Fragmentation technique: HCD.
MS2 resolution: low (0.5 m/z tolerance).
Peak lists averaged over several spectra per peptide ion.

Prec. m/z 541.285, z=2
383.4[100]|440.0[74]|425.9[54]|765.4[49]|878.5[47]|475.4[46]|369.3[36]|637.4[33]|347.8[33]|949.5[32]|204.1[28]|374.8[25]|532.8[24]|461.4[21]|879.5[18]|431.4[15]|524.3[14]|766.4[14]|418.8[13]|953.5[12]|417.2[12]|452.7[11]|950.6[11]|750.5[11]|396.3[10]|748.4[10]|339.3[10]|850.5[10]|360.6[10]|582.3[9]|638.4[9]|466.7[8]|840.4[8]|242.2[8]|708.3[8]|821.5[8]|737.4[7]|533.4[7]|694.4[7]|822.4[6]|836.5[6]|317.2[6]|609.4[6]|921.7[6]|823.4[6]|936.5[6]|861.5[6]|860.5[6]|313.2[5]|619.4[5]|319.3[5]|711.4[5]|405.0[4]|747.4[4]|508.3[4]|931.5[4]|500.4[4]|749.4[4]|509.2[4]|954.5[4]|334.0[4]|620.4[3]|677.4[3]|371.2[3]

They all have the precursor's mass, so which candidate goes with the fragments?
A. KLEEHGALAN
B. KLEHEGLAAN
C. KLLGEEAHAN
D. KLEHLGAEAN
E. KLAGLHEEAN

Best fit: A

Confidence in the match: confident
Peak annotations: 204.1 y2, 242.2 b2, 317.2 y3, 347.8 b6(2+), 383.4 b7(2+), 440.0 b8(2+), 475.4 b9(2+), 500.4 b4, 582.3 y6, 609.4 a5, 619.4 b5-18, 637.4 b5, 638.4 b5+i, 677.4 b6-17, 694.4 b6, 711.4 y7, 737.4 a7, 747.4 b7-18, 748.4 b7-17, 749.4 b7-17+i, 765.4 b7, 766.4 b7+i, 840.4 y8, 850.5 a8, 860.5 b8-18, 861.5 b8-17, 878.5 b8, 879.5 b8+i, 931.5 b9-18, 936.5 y9-17, 949.5 b9, 950.6 b9+i, 953.5 y9, 954.5 y9+i